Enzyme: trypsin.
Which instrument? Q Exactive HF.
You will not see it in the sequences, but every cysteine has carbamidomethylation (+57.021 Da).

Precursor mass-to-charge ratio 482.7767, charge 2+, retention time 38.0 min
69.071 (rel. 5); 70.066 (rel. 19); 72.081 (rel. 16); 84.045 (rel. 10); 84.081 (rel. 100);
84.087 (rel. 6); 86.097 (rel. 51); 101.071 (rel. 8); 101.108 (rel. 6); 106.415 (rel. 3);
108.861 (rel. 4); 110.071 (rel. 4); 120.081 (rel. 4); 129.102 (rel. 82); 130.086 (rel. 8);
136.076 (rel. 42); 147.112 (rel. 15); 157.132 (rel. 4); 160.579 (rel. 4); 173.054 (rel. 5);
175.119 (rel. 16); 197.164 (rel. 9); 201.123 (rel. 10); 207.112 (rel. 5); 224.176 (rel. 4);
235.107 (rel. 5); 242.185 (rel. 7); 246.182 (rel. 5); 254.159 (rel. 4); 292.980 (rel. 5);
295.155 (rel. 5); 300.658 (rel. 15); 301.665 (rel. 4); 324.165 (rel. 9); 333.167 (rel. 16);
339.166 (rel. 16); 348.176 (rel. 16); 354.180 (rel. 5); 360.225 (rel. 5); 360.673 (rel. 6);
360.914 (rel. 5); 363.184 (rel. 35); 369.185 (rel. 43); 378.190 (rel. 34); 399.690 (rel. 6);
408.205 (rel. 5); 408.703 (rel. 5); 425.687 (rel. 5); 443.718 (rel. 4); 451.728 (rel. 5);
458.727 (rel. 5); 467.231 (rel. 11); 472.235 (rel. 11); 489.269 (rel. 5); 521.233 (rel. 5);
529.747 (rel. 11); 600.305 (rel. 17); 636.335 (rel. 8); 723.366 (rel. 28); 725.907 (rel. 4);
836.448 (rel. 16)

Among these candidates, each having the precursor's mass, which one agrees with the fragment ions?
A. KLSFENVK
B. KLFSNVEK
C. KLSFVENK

A (KLSFENVK). Count of matched b and y ions: 8 for A, 5 for B and 6 for C.

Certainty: very strong
Identified fragments: V immonium 72.081, E-H2O immonium 84.045, K-NH3 immonium 84.081, L/I immonium 86.097, a1 101.108, F immonium 120.081, y1-H2O 129.102, y1-NH3 130.086, y1 147.112, b2-H2O 224.176, b2 242.185, y2 246.182, y3 360.225, y4-NH3 472.235, y4 489.269, y5 636.335, y6 723.366, y7 836.448